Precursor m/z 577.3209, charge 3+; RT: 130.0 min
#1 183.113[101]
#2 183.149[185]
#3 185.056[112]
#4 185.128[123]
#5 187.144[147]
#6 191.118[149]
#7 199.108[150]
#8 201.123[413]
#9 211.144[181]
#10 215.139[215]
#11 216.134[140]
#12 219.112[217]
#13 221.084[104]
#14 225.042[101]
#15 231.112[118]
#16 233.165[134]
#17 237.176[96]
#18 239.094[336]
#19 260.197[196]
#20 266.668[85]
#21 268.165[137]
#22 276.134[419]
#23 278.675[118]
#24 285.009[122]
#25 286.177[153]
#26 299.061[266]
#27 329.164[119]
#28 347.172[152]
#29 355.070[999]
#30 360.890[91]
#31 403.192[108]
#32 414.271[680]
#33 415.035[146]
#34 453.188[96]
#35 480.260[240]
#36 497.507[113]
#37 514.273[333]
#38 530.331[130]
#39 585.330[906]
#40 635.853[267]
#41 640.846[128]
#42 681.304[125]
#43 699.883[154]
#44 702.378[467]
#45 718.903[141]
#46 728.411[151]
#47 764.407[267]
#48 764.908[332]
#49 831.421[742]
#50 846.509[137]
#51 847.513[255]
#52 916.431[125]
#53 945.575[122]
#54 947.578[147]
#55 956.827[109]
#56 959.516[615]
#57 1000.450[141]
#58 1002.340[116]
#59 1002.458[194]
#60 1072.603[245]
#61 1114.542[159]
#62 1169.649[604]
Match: GAFALTPIKEGDIIER
Assignment confidence: confident
Not ruled out: nothing close
Modifications: none; Elemental formula: C78H128N20O24; Calculated monoisotopic mass: 1728.9410 Da; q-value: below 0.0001; Observed mass: 1728.941 Da; Residues the ladder does not order: G1-F3, G11-D12, I13-R16
Peak labels:
internal-ALT-H2O	268.165
b3	276.134
internal-ALT	286.177
b4-H2O	329.164
b4	347.172
y8 2+	480.260
y4	530.331
y10 2+	585.330
y11 2+	635.853
y6	702.378
y13-H2O 2+	718.903
y7	831.421
y8	959.516
y9	1072.603
y10	1169.649

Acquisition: The sample derives from Chlorobaculum tepidum TLS. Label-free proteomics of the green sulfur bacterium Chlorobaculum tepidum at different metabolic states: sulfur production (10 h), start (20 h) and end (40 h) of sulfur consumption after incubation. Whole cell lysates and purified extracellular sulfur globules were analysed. Experimental condition: material: whole cell lysate; time: 40 hours post incubation. Cleaved with trypsin. The experiment used HCD for fragmentation.